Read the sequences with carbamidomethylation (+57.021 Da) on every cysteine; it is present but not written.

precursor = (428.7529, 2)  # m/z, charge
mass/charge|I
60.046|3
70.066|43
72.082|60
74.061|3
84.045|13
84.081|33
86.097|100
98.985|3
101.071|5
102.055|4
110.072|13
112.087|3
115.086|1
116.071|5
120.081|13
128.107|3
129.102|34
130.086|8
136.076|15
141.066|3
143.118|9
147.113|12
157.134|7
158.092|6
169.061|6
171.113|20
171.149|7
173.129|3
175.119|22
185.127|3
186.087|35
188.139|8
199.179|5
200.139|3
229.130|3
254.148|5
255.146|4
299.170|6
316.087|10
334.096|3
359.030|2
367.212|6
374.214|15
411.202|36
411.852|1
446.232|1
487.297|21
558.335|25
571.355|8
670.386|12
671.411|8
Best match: ANIALGAAR (prob. 0.99)
Mods: none | Monoisotopic mass: 855.4926 Da | Error: -1.6 ppm | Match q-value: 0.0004 | Species: Arabidopsis thaliana | Observed mass: 855.491 Da | Residues the ladder does not order: A1-N2, G6-A8
Annotated peaks: 86.097 L/I immonium, 112.087 R-NH3 immonium, 158.092 a2, 169.061 b2-NH3, 175.119 y1, 186.087 b2, 229.130 y2-NH3, 299.170 b3, 374.214 y4, 487.297 y5, 558.335 y6

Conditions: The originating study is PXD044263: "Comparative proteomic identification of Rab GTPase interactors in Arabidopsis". Origin (species): Arabidopsis thaliana. Sample details: strain: Col-0; material: roots; treatment: naphthyl acetic acid; dose: 5 µM; time: 3 days after treatment (17 days growth); medium: 0.3x Murashige and Skoog, 1% sucrose, liquid; extract: anti-GFP co-immunoprecipitation of crosslinked microsomes. The digesting enzyme was trypsin. The peptides were measured on Q Exactive.